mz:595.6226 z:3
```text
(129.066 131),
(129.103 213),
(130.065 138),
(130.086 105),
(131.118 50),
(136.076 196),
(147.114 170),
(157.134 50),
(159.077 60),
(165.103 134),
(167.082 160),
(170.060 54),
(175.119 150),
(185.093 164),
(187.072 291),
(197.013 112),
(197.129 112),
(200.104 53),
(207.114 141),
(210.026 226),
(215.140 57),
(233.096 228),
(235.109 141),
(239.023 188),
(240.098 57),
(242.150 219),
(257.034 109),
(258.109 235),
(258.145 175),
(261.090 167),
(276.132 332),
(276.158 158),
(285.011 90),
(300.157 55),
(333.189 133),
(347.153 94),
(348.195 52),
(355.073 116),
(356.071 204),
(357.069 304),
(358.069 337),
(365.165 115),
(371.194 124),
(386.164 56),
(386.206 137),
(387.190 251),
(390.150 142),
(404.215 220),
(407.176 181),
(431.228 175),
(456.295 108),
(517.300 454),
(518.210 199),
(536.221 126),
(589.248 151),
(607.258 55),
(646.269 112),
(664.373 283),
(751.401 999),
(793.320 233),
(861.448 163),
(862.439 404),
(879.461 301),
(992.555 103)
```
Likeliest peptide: EMFQAGELQSFLQEK (prob. 0.99)
Modifications: none
Molecular formula: C79H121N19O26S
Calculated monoisotopic mass: 1783.8451 Da
Bond coverage: 11 of 14
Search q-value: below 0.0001
Neutral mass: 1783.846 Da
Order not fixed by the main ion series: E1-M2, F3-Q4, G6-E7
Annotation:
AG internal: 129.066
y1-H2O: 129.103
y1-NH3: 130.086
y1: 147.114
GE-CO internal: 159.077
GE internal: 187.072
QA internal: 200.104
SF-CO internal: 207.114
a2: 233.096
SF internal: 235.109
QE-H2O internal: 240.098
LQ internal: 242.150
QE internal: 258.109
y2-H2O: 258.145
b2: 261.090
y2: 276.158
GEL internal: 300.157
SFL internal: 348.195
ELQ internal: 371.194
y3-H2O: 386.206
y3-NH3: 387.190
b3-H2O: 390.150
y3: 404.215
MFQ internal: 407.176
y7-H2O^2: 431.228
y4: 517.300
b4-H2O: 518.210
b4: 536.221
b5-H2O: 589.248
b5: 607.258
b6-H2O: 646.269
y5: 664.373
y6: 751.401
b7: 793.320
y7-H2O: 861.448
y7-NH3: 862.439
y7: 879.461
y8: 992.555

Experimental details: Digestion: trypsin. The instrument used was Q Exactive.